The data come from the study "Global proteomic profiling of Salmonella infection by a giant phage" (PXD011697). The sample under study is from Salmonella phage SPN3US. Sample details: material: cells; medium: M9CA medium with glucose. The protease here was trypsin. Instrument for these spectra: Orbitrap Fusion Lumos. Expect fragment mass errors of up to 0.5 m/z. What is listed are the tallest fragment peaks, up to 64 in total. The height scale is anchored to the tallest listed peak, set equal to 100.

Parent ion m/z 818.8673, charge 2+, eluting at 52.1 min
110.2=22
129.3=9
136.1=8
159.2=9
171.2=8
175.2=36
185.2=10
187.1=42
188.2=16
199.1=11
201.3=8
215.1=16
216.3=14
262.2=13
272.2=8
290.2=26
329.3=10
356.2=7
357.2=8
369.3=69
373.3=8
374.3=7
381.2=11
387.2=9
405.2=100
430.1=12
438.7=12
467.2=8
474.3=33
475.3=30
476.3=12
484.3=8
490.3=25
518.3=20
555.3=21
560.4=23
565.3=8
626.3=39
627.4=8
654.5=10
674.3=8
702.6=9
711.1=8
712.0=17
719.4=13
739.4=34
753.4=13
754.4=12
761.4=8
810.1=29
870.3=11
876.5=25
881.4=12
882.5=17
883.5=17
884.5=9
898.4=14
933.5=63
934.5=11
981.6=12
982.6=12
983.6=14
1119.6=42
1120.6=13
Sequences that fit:
- C[+57.0215]EDIWGHLAADGHR, 99%
PTMs: carbamidomethylation on C1
Precursor error: -0.7 ppm
Intensity explained: 58%
Backbone bonds with an ion: 11 of 13
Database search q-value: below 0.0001
Order not shown by the fragments: C1-E2, G12-H13
Explained peaks:
110.2  immonium H
159.2  immonium W
175.2  y(1)
262.2  a(2)
272.2  b(2)-H2O
290.2  b(2)
369.3  y(3)
387.2  b(3)-H2O
405.2  b(3)
484.3  y(4)
490.3  a(4)
518.3  b(4)
555.3  y(5)
560.4  y(10)(2+)
626.3  y(6)
627.4  y(6) isotope
674.3  y(12)(2+)
739.4  y(7)
761.4  b(6)
810.1  precursor-H2O(2+)
876.5  y(8)
898.4  b(7)
933.5  y(9)
934.5  y(9) isotope
1119.6  y(10)
1120.6  y(10) isotope